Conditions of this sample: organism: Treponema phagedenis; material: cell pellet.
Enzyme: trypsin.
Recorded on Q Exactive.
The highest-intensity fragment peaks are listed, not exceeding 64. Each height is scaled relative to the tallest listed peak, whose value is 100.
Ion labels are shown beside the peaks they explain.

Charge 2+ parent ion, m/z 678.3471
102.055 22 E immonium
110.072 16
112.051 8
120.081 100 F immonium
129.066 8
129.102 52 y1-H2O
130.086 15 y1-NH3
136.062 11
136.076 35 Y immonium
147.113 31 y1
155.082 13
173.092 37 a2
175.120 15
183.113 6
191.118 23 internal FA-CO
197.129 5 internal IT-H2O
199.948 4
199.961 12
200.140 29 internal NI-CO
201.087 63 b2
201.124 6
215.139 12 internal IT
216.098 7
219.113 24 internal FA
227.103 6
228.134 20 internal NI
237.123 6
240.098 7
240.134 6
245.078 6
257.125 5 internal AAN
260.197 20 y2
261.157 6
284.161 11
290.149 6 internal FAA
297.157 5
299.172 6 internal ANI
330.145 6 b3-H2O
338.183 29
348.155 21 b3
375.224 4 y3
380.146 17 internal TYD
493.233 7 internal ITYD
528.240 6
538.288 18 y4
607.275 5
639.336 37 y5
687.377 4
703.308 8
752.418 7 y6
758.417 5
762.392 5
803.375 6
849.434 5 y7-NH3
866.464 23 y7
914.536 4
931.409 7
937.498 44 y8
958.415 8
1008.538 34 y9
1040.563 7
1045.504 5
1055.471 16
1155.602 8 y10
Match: AEFAANITYDIK
Confidence: high, 99%
Elemental formula: C62H94N14O20
Error: +2.0 ppm
Share of listed intensity explained: 73%
Cleavages seen: 10 of 11
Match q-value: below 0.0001
Observed mass: 1354.680 Da
Order not shown by the fragments: A1-E2